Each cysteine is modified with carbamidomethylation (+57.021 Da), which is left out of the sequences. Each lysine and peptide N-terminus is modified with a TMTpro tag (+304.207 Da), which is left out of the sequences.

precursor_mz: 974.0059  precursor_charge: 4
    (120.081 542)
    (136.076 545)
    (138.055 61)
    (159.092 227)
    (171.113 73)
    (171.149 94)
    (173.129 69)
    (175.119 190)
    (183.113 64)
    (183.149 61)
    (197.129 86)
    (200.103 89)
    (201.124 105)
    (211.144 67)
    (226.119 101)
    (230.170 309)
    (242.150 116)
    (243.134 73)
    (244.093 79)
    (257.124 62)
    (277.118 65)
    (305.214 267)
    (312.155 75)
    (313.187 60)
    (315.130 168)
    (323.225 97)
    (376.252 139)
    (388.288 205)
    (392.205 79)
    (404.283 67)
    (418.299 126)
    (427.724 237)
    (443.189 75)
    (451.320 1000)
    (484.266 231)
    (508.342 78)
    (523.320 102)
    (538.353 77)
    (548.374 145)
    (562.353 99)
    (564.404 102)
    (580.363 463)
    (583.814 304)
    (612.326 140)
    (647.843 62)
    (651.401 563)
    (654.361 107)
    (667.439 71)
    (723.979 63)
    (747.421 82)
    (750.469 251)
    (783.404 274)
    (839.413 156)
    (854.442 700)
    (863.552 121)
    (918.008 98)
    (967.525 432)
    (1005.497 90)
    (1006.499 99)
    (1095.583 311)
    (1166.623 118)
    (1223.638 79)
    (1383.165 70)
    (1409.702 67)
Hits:
1. AFMEALQAGADISMIGQFGVGFYSAYLVAEK [99%]
Precursor mass error: -3.4 ppm
Cleavages seen: 15 of 30
Neutral mass: 3891.994 Da
Order taken from the database: A10-D11, I12-Y26
Marked peaks: 120.081 (immonium F), 136.076 (immonium Y), 171.113 (int. IG), 173.129 (int. IS-CO), 183.113 (int. IS-H2O), 200.103 (int. QA), 201.124 (int. IS), 242.150 (int. LQ), 244.093 (int. GAD), 257.124 (int. QAG), 305.214 (intact tag), 313.187 (int. ALQ), 315.130 (int. AGAD), 376.252 (b1), 451.320 (y1), 523.320 (b2), 562.353 (y2-H2O), 580.363 (y2), 651.401 (y3), 654.361 (b3), 750.469 (y4), 783.404 (b4), 854.442 (b5), 863.552 (y5), 967.525 (b6), 1095.583 (b7), 1166.623 (b8), 1223.638 (b9), 1409.702 (b11)

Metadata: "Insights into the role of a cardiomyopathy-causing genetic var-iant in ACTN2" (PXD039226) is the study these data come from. Biological source: Mus musculus. E15.5 ventricular samples prepared and TMTpro 16-plex labelled with the EasyPep mini MS sample prep kit; LC-MS/MS on a Q Exactive HF; Proteome Discoverer 2.2 search against UniProt at 5% FDR. The sample: strain: C57BL/6J; material: embryonic heart ventricle; time: embryonic day 15.5; multiplexed genotypes: wild type and homozygous Actn2 p.Met228Thr (6 each). Cleavage enzyme: trypsin. Instrument of acquisition: Q Exactive HF.